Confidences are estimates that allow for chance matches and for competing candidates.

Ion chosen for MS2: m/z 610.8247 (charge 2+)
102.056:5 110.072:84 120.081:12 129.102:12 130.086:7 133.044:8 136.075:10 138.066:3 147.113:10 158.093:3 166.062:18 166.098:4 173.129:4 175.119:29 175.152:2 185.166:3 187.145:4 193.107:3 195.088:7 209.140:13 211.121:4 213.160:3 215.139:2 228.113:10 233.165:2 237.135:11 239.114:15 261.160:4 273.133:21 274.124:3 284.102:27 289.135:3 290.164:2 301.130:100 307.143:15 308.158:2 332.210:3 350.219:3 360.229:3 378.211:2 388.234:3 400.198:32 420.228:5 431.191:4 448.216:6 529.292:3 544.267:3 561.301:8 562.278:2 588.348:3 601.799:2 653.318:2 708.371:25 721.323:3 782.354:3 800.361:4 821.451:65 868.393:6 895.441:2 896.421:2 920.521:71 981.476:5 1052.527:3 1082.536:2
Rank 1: YHVLFLGTDR
Probability: 0.99
Other candidates: none
PTMs: none; Formula: C57H85N15O15; Monoisotopic mass: 1219.6350 Da; Mass error: -0.1 ppm; Share of listed intensity explained: 69%; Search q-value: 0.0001; Observed mass: 1219.635 Da; Order not fixed by the main ion series: G7-D9
Fragment matches: 110.072 [H immonium] | 120.081 [F immonium] | 136.075 [Y immonium] | 158.093 [y1-NH3] | 175.119 [y1] | 185.166 [int VL-CO] | 209.140 [int HV-CO] | 213.160 [int VL] | 233.165 [int LF-CO] | 237.135 [int HV] | 261.160 [int LF] | 273.133 [a2] | 301.130 [b2] | 350.219 [int HVL] | 360.229 [int VLF] | 400.198 [b3] | 431.191 [y4-NH3] | 448.216 [y4] | 529.292 [y9^2] | 561.301 [y5] | 708.371 [y6] | 821.451 [y7] | 920.521 [y8]

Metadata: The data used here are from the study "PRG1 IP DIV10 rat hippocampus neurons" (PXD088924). The sample is from Rattus norvegicus. Proteolysis: trypsin. Acquired on Q Exactive HF-X. The peak lists were processed by MaxQuant, which moves fragments of known charge to their 1+ m/z.